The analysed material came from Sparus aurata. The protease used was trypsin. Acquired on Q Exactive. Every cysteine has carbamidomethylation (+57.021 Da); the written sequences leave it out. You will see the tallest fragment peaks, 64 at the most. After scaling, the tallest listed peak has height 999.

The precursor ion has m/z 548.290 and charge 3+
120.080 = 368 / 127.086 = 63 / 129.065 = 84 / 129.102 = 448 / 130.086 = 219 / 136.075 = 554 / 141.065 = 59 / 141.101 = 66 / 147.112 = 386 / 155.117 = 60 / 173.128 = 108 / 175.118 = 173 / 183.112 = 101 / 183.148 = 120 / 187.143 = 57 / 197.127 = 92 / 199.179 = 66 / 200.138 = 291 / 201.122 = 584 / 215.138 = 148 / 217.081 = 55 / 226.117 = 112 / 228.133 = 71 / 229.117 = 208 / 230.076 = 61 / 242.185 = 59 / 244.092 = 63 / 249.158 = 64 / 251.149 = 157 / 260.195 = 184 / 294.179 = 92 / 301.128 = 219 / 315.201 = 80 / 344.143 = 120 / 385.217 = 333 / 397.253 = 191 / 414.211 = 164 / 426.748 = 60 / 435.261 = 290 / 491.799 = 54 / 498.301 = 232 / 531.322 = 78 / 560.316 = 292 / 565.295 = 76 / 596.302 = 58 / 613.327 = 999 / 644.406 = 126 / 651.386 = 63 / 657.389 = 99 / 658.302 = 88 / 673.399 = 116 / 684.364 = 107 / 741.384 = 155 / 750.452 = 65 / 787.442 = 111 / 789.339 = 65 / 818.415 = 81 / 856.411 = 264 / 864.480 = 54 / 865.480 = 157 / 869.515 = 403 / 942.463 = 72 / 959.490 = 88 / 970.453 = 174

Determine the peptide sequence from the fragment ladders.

A precursor at m/z 548.290 with charge 3+ means a neutral mass of 1641.848 Da.

Starting from water plus a proton (19.018), the y series reads from the C-terminus:
y1 147.112: +128.094 = K
y2 260.195: +113.083 = L/I
y3 397.253: +137.058 = H
y4 560.316: +163.063 = Y
y5 673.399: +113.083 = L/I
y6 787.442: +114.043 = N
y8 959.490: +172.048 = a gap, perhaps D + G
Difference between MH+ and the last y ion: 683.37 = residues not identified by this step

b series (read from the N-terminus; start 1.007, a proton):
b? 385.217: +384.210 = residues not identified by this step
b? 498.301: +113.084 = L/I
b? 613.327: +115.026 = D
b? 684.364: +71.037 = A
b? 741.384: +57.020 = G
b? 856.411: +115.027 = D
b? 970.453: +114.042 = N

Together the steps give [gap 384.210]LDAGDNLYHLK, with each open stretch written as its mass. Each L may be isoleucine.

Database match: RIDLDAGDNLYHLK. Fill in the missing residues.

384.210 Da is RID, whose residues add up to 384.212.
The peptide's calculated mass is 1641.847 Da.

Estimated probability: 99%
Marked peaks:
mz,ion
147.112,y1
260.195,y2
397.253,y3
560.316,y4
673.399,y5
787.442,y6
959.490,y8
385.217,b3
498.301,b4
613.327,b5
684.364,b6
741.384,b7
856.411,b8
970.453,b9
129.102,y1-H2O
130.086,y1-NH3
242.185,y2-H2O
942.463,y8-NH3
127.086,b2-NH3++
596.302,b5-NH3
129.065,internal-AG
200.138,internal-NL-CO
201.122,internal-ID-CO
228.133,internal-NL
229.117,internal-ID
230.076,internal-DN
244.092,internal-DAG
251.149,internal-HL
301.128,internal-YH
344.143,internal-DLD
414.211,internal-LYH
136.075,Y immonium